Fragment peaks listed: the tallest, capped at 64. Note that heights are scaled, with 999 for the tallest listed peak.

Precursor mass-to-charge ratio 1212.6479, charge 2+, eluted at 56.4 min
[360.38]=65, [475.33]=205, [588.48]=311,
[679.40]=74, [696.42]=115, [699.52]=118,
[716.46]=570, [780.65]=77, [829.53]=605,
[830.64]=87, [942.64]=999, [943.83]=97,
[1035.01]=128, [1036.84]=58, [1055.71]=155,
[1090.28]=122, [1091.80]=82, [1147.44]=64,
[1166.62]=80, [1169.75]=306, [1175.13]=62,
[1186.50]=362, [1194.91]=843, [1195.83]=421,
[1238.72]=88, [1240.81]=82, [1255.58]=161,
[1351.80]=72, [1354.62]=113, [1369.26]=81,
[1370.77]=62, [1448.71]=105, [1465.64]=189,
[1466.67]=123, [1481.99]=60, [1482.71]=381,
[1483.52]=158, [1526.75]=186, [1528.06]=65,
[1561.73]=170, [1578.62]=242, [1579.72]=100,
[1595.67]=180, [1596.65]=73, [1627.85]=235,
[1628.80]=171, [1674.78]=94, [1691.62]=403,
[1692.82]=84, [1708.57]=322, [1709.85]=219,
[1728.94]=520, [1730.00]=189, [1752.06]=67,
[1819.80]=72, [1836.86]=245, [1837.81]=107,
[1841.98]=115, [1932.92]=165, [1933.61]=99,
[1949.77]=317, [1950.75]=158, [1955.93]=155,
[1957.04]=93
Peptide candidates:
  NQILNLTTD(cam)NANILLQIDNAR (90%)
Modifications: carbamidomethylation on D9 | Theoretical neutral mass: 2423.2769 Da | Intensity explained: 62% | Bond coverage: 17 of 20 | From protein: Keratin, type I cytoskeletal 10 (KRT10, P13645) | Location: 208-228 | Taxon: Homo sapiens | Precursor neutral mass: 2423.281 Da | Stretches of unproven order: N1-Q2, N19-R21
Fragment matches:
[360.38]=65 = y3, [475.33]=205 = y4, [588.48]=311 = y5,
[679.40]=74 = b6-NH3, [696.42]=115 = b6, [699.52]=118 = y6-NH3,
[716.46]=570 = y6, [780.65]=77 = b7-NH3, [829.53]=605 = y7,
[830.64]=87 = y7+i, [942.64]=999 = y8, [943.83]=97 = y8+i,
[1035.01]=128 = y18²⁺, [1036.84]=58 = ?, [1055.71]=155 = y9,
[1090.28]=122 = ?, [1091.80]=82 = y19²⁺, [1147.44]=64 = ?,
[1166.62]=80 = b10-H2O, [1169.75]=306 = y10, [1175.13]=62 = ?,
[1186.50]=362 = ?, [1194.91]=843 = ?, [1195.83]=421 = ?,
[1238.72]=88 = b11-NH3, [1240.81]=82 = y11, [1255.58]=161 = b11,
[1351.80]=72 = b12-H2O, [1354.62]=113 = y12, [1369.26]=81 = ?,
[1370.77]=62 = ?, [1448.71]=105 = ?, [1465.64]=189 = b13-NH3,
[1466.67]=123 = b13-NH3+i, [1481.99]=60 = ?, [1482.71]=381 = b13,
[1483.52]=158 = b13+i, [1526.75]=186 = y13, [1528.06]=65 = ?,
[1561.73]=170 = ?, [1578.62]=242 = ?, [1579.72]=100 = ?,
[1595.67]=180 = b14, [1596.65]=73 = b14+i, [1627.85]=235 = y14,
[1628.80]=171 = y14+i, [1674.78]=94 = ?, [1691.62]=403 = ?,
[1692.82]=84 = ?, [1708.57]=322 = ?, [1709.85]=219 = ?,
[1728.94]=520 = y15, [1730.00]=189 = y15+i, [1752.06]=67 = ?,
[1819.80]=72 = b16-NH3, [1836.86]=245 = b16, [1837.81]=107 = b16+i,
[1841.98]=115 = y16, [1932.92]=165 = ?, [1933.61]=99 = ?,
[1949.77]=317 = ?, [1950.75]=158 = ?, [1955.93]=155 = y17,
[1957.04]=93 = y17+i

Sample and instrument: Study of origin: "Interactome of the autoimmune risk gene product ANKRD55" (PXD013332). Organism(s): Homo sapiens. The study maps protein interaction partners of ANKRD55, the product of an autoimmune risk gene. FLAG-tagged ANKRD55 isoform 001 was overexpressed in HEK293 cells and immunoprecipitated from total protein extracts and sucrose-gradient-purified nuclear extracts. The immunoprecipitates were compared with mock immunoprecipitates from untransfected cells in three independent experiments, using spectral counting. The sample: strain: HEK293; material: cells; genotype: untransfected (mock); extract: nuclear extract, FLAG immunoprecipitate; method: nanoLC-MS/MS, LTQ Orbitrap XL, DDA CID. Proteins were subjected to digestion with trypsin. The fragmentation method was CID. Low-resolution MS/MS; allow 0.5 m/z on fragment masses.